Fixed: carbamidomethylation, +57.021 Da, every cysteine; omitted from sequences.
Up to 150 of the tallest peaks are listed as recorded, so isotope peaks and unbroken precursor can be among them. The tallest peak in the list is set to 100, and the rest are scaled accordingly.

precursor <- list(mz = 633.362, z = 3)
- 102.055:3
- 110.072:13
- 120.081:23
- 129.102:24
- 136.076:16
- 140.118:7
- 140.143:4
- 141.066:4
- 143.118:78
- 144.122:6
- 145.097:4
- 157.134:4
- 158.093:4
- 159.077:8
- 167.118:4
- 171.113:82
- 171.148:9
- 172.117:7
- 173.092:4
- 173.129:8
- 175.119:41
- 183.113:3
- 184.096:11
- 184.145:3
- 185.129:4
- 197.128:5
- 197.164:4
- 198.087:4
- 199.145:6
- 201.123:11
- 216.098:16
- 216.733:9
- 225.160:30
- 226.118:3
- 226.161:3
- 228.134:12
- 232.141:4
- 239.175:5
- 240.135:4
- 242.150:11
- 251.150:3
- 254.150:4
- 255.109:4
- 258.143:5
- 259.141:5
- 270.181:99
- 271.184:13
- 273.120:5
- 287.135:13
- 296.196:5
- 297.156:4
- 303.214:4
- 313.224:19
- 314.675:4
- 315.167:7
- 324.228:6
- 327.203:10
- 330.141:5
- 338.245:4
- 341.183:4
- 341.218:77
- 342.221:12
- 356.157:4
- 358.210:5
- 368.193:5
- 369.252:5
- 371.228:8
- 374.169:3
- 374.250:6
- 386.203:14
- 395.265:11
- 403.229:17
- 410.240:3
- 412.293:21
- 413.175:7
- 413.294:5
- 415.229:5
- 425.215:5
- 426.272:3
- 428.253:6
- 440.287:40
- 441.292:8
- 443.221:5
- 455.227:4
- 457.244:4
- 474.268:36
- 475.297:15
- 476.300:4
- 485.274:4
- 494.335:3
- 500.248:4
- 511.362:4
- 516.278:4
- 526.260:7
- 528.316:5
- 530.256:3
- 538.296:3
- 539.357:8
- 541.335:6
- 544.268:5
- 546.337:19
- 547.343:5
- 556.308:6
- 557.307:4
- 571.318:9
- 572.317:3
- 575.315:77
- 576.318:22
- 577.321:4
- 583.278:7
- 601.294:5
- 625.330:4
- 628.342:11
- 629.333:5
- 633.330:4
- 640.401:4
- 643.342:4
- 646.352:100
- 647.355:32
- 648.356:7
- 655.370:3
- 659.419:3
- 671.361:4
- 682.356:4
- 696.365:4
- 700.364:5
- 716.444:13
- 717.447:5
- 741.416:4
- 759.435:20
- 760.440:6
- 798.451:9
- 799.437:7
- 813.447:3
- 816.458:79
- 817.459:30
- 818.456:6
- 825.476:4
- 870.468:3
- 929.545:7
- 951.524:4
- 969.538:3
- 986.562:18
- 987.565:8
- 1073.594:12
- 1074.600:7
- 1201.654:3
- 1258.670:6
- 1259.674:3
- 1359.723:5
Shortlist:
* GLVAVVTGGASGLGLATAK(succ)R	secure, 99%
PTMs: succinylation on K19
Chemical formula: C82H144N24O27
Monoisotopic mass: 1897.0633 Da
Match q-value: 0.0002
Source protein: 3-hydroxyacyl-CoA dehydrogenase type-2 (Hsd17b10, A2AFQ2)
Precursor neutral mass: 1897.064 Da
Residues whose order the peaks leave open: G1-L2, G9-A10
Peaks accounted for: 141.066 (int(TG-H2O)); 143.118 (a2); 144.122 (a2 13C); 145.097 (int(AT-CO)); 157.134 (int(LA-CO)); 158.093 (y1-NH3); 159.077 (int(TG)); 171.113 (b2); 171.148 (int(VV-CO)); 172.117 (b2 13C); 173.092 (int(AT)); 173.129 (int(VT-CO)); 175.119 (y1); 183.113 (int(VT-H2O)); 185.129 (int(LA)); 198.087 (int(TGG-H2O)); 199.145 (int(VV)); 201.123 (int(VT)); 216.098 (int(TGG)); 228.134 (int(GLG)); 240.135 (int(VTG-H2O)); 242.150 (int(GLA)); 258.143 (int(VTG)); 270.181 (b3); 271.184 (b3 13C); 273.120 (int(GGAS)); 287.135 (int(TGGA)); 313.224 (a4); 314.675 (y5-H2O^2); 315.167 (y5-NH3^2); 341.218 (b4); 342.221 (b4 13C); 369.252 (int(VAVV)); 371.228 (int(AVVT)); 386.203 (y2-NH3); 403.229 (y2); 412.293 (a5); 413.294 (a5 13C); 440.287 (b5); 441.292 (b5 13C); 457.244 (y3-NH3); 474.268 (y3); 485.274 (y9-NH3^2); 511.362 (a6); 539.357 (b6); 557.307 (y4-H2O); 575.315 (y4); 576.318 (y4 13C); 577.321 (y4 13C2); 628.342 (y5-H2O); 640.401 (b7); 646.352 (y5); 647.355 (y5 13C); 648.356 (y5 13C2); 671.361 (y14-H2O^2); 759.435 (y6); 760.440 (y6 13C); 798.451 (y7-H2O); 799.437 (y7-NH3); 816.458 (y7); 817.459 (y7 13C); 818.456 (y7 13C2); 825.476 (b10); 929.545 (y8); 951.524 (b12-H2O); 969.538 (b12); 986.562 (y9); 987.565 (y9 13C); 1073.594 (y10); 1074.600 (y10 13C); 1201.654 (y12); 1258.670 (y13); 1259.674 (y13 13C); 1359.723 (y14)

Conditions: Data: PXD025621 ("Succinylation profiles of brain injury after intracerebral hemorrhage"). The material is from Mus musculus. The sample: strain: C57BL/6; material: brain tissue; treatment: sham (saline injection); time: 3 days after surgery; extract: succinyllysine-enriched peptides. Digestion of the proteins employed trypsin. The measurements used Q Exactive HF as the mass spectrometer and HCD for fragmentation.